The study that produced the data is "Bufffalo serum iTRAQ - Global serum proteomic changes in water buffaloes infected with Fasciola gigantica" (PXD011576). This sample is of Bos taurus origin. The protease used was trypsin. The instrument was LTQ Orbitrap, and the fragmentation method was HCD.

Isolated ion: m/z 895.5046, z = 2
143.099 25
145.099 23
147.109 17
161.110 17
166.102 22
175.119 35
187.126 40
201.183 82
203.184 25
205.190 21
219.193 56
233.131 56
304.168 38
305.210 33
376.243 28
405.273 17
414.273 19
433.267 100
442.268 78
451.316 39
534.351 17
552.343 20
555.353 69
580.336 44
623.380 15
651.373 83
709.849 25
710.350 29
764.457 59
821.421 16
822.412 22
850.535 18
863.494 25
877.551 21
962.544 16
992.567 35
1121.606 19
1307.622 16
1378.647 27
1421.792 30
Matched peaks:
tag ion 305.21
a1 405.27
b1 433.27
y1 451.32
y2-64 534.35
a2 552.34
b2 580.34
a3 623.38
b3 651.37
b4 764.46
precursor-64^2+ 863.49
y6-64 962.54
b6 992.57
b7 1121.61
Hits: {"[iTRAQ8plex]-QFAILDEAM[Oxidation]K[iTRAQ8plex]": 0.99}
Modifications: an iTRAQ 8-plex tag on the N-terminus, oxidation on M9 and an iTRAQ 8-plex tag on K10
Precursor error: +2.3 ppm
Explained intensity: 38%
Neutral mass: 1788.995 Da
Order not shown by the fragments: L5-D6, A8-M9